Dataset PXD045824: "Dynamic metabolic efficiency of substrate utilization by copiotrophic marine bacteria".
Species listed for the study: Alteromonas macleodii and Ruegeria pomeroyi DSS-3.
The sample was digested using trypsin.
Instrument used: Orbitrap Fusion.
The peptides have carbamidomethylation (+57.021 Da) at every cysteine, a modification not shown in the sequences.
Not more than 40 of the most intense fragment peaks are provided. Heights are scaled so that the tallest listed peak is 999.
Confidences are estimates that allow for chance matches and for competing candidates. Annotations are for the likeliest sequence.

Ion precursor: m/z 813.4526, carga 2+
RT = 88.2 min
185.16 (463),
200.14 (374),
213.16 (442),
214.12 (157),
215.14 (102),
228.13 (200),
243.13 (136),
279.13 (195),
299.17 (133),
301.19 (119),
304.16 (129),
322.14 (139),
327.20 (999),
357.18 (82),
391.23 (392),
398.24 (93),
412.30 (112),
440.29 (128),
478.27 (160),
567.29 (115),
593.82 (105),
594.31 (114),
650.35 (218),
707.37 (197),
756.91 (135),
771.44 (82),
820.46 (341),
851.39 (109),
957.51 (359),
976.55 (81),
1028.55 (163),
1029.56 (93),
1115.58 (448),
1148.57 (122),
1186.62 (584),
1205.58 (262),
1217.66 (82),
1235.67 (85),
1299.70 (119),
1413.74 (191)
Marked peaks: b3 (327.20) | y12 (1186.62) | a2 (185.16) | y11 (1115.58) | b2 (213.16) | y3 (391.23) | internal NI-CO (200.14) | y9 (957.51) | y8 (820.46) | y6 (650.35) | internal NI (228.13) | y14^2 (707.37) | y14 (1413.74) | y10 (1028.55) | y4 (478.27) | internal VN (214.12) | y15^2 (756.91) | internal NIA (299.17) | b4 (440.29) | y13 (1299.70) | y12^2 (593.82) | internal LT (215.14) | internal VNIA (398.24) | b13 (1235.67) | b13-H2O (1217.66) | internal TASP (357.18) | b10 (976.55)
Sequences that fit:
* IVNIASAHGLTASPFK (0.99)
Modified residues: none | Formula: C74H120N20O21 | Calculated mass: 1624.8937 Da | Mass error: -1.9 ppm | Bonds covered: 11 of 15 | Source protein: D-beta-hydroxybutyrate dehydrogenase (bdh-1, Q5LRR0) | Organism: Ruegeria pomeroyi | Stretches of unproven order: G9-L10, T11-A12, P14-K16
Probably co-isolated: SAYVGPTVSIESEMR, charge 2, m/z 813.39; its peaks: b3 (322.14) | y7 (851.39) | y10 (1148.57) | y11 (1205.58)